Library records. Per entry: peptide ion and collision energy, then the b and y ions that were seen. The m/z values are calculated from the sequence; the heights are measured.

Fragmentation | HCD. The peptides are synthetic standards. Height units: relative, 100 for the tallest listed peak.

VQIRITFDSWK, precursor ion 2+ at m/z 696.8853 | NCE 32
147.113 84 y1
228.134 20 b2
333.192 25 y2
420.224 51 y3
487.277 6 b8++
497.319 6 b4
535.251 3 y4
610.404 5 b5
647.351 5 y10++
682.320 6 y5
711.451 7 b6
783.367 6 y6
858.520 7 b7
896.451 7 y7
973.547 100 b8
1052.552 3 y8
1060.579 69 b9
1165.636 9 y9
1246.658 38 b10

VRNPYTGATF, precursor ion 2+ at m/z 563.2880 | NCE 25
166.086 41 y1
256.177 4 b2
267.134 64 y2
338.171 2 y3
366.195 2 b6++
370.220 7 b3
394.706 6 b7++
395.193 3 y4
430.225 16 b8++
480.749 31 b9++
496.240 4 y5
630.336 21 b5
731.383 24 b6
756.356 3 y7
788.405 22 b7
859.442 100 b8
870.399 2 y8
960.490 40 b9

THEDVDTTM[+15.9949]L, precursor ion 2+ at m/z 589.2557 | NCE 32
132.102 61 y1
239.114 100 b2
279.137 76 y2
349.143 13 b6++
368.156 37 b3
380.185 13 y3
399.667 7 b7++
483.183 54 b4
582.252 70 b5
697.279 80 b6
798.326 22 b7
899.374 33 b8
1046.410 9 b9

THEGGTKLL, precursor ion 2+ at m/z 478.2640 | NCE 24
132.102 8 y1
239.114 77 b2
245.186 31 y2
356.175 11 b7++
368.156 28 b3
373.281 3 y3
412.717 100 b8++
427.740 31 y8++
531.350 2 y5
583.247 14 b6
588.372 29 y6
711.342 52 b7
717.414 77 y7
824.426 7 b8

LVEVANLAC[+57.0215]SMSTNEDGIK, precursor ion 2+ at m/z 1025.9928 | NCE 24
147.113 6 y1
213.160 12 b2
317.218 9 y3
342.202 25 b3
432.245 7 y4
441.271 14 b4
512.308 12 b5
561.288 5 y5
626.351 11 b6
675.331 10 y6
739.435 26 b7
770.343 6 y14++
776.378 11 y7
805.861 3 y15++
810.472 15 b8
855.395 5 y16++
863.411 27 y8
919.917 11 y17++
970.503 6 b9
994.451 12 y9
1081.483 31 y10
1188.575 3 b11
1241.514 62 y11
1275.607 3 b12
1312.551 100 y12
1425.635 16 y13
1539.678 39 y14
1610.715 25 y15
1709.783 6 y16
1838.826 3 y17

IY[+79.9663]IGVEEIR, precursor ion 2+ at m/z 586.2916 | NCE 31
175.119 7 y1
288.203 15 y2
357.121 97 b2
408.235 1 y7++
417.246 6 y3
470.205 12 b3
527.227 7 b4
546.288 16 y4
626.295 2 b5
645.357 9 y5
702.378 75 y6
815.462 100 y7
1058.492 38 y8